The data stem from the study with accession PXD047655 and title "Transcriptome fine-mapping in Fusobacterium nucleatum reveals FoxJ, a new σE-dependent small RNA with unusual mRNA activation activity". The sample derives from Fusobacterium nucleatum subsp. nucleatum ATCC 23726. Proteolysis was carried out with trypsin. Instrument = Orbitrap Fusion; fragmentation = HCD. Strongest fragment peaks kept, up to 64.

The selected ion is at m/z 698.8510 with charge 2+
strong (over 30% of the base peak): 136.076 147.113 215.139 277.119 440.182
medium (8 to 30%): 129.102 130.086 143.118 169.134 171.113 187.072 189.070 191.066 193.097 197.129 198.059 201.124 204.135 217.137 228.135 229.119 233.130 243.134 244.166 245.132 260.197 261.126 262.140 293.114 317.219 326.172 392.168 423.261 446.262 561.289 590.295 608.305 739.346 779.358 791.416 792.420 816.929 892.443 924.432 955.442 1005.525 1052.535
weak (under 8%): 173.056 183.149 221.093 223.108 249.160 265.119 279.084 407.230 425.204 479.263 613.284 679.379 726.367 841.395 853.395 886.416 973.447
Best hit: IMM[+15.9949]LLEENYPK 75% / IM[+15.9949]MLLEENYPK 10%
Positional isomers that this scan does not fully resolve.
Source protein: Histidine--tRNA ligase (hisS, Q8RGJ5)
Taxon: Fusobacterium nucleatum
Peak labels (best match):
Imm-Y	136.076
y1	147.113
y1-H2O	129.102
y2	244.166
a2	217.137
b3	392.168
y6	779.358
y7	892.443
y1-NH3	130.086
y8	1005.525
b2	245.132
y3	407.230
b8-NH3	973.447